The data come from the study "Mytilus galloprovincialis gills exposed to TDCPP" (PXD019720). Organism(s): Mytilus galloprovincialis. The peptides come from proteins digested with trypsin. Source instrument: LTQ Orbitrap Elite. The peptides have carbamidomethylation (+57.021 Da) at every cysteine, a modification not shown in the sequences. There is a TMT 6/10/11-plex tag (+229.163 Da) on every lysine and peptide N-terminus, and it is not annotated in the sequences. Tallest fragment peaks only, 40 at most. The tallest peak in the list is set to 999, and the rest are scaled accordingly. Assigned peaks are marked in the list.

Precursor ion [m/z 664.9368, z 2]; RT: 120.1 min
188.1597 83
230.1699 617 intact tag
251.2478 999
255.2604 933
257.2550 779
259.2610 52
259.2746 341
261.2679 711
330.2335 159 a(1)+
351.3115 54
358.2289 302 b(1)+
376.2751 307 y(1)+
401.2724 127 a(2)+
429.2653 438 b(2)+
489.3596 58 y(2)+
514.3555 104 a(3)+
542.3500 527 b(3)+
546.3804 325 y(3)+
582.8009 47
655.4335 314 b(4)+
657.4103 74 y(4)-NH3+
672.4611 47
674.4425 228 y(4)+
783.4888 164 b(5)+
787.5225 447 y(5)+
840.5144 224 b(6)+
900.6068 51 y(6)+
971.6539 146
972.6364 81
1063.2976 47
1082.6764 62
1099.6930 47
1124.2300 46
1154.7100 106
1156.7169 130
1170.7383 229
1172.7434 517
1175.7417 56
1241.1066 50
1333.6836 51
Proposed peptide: QAILQGLK, probability 99%
Elemental formula: C55[13C]8H111N13[15N]2O15 | Precursor mass error: -0.2 ppm | Matched intensity: 44% | Cleavages seen: 7 of 7 | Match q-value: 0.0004 | Protein: Enkurin (Enkurin, N0E3X2) | Taxon: Mytilus galloprovincialis | Order not shown by the fragments: none